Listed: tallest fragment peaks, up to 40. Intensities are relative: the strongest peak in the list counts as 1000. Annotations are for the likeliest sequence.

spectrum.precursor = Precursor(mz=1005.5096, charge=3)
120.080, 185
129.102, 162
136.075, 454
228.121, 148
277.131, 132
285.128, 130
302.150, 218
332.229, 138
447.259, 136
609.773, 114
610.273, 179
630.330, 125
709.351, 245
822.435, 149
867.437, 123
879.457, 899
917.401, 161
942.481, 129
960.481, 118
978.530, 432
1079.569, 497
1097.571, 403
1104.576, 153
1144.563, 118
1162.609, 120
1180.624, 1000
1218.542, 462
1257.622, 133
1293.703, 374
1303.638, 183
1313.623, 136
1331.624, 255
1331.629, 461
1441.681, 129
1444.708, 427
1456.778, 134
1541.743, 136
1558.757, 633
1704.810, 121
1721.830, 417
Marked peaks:
ion	m/z
y3 +GKK	332.229
y4 +D	447.259
y6 +FD	709.351
y7 +L	822.435
y8 +G	879.457
y9 +V	978.530
y10 +T	1079.569
y11 +T	1180.624
y12 +L	1293.703
y13 +Y	1456.778
y23^3+	867.437
b2 +VW[Oxidation]	302.150
b10	1218.542
b10^2+	609.773
b11 +I	1331.624
b12 +L	1444.708
b13 +N	1558.757
b14 +Y	1721.830
y1-H2O	129.102
y11-H2O	1162.609
b11-H2O	1313.623
b13-NH3	1541.743
a11	1303.638
immonium F	120.080
immonium Y	136.075
Possible identities:
1. VW[Oxidation]LSFTHDTDILNYLTTVGLFDDGKK 75%
2. something unlisted 25%
Neutral mass: 3013.507 Da

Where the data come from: Protease for the digest: trypsin.